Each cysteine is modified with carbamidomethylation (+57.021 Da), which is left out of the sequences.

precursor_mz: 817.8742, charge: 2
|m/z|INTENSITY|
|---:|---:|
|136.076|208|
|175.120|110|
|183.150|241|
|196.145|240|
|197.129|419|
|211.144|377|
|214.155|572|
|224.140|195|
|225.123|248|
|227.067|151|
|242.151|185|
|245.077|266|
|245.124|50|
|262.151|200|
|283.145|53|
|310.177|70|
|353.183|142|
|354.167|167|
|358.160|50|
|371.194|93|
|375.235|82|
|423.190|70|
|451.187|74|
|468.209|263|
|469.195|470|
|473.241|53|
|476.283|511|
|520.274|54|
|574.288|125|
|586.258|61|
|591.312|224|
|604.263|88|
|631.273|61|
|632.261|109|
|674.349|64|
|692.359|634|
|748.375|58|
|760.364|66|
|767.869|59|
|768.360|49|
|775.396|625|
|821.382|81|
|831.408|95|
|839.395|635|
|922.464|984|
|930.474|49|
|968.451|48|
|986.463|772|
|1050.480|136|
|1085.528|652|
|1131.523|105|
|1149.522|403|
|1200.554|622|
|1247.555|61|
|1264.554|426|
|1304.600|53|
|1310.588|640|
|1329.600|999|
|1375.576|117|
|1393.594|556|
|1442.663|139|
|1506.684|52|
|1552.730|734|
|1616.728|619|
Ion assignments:
175.12: y1
262.15: y2
375.24: y3
476.28: y4
591.31: y5
692.36: y6
839.40: y7
986.46: y8
1149.52: y9
1264.55: y10
1393.59: y11
1506.68: y12
242.15: b2
371.19: b3
245.12: y2-17
574.29: y5-17
674.35: y6-18
775.40: y7-64
821.38: y7-18
922.46: y8-64
968.45: y8-18
1085.53: y9-64
1131.52: y9-18
1200.55: y10-64
1329.60: y11-64
1375.58: y11-18
224.14: b2-18
225.12: b2-17
353.18: b3-18
354.17: b3-17
468.21: b4-18
469.20: b4-17
631.27: b5-18
632.26: b5-17
214.16: a2
227.07: int ED-18
245.08: int ED
358.16: int LED
136.08: immonium Y
Rank 1: QLEDYFM[Oxidation]TDTISR (firm, 99%)
Modified residues: oxidation on M7; Formula: C70H107N17O26S; Monoisotopic mass: 1633.7294 Da; Cleavages seen: 12 of 12; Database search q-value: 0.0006; Precursor neutral mass: 1633.734 Da; Stretches of unproven order: none

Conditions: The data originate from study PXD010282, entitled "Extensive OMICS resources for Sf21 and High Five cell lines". Organisms in this study: Spodoptera frugiperda and Trichoplusia ni. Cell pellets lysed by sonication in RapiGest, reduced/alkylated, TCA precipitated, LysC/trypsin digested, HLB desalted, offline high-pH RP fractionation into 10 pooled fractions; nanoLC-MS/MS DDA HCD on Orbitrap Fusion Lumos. Conditions of this sample: strain: High Five; material: cells; extract: tryptic peptides, high pH reversed-phase prefractionated; method: MaxQuant Andromeda peak list, HCD FTMS. Enzyme: trypsin. Note that fragments of known charge are reported as if singly charged.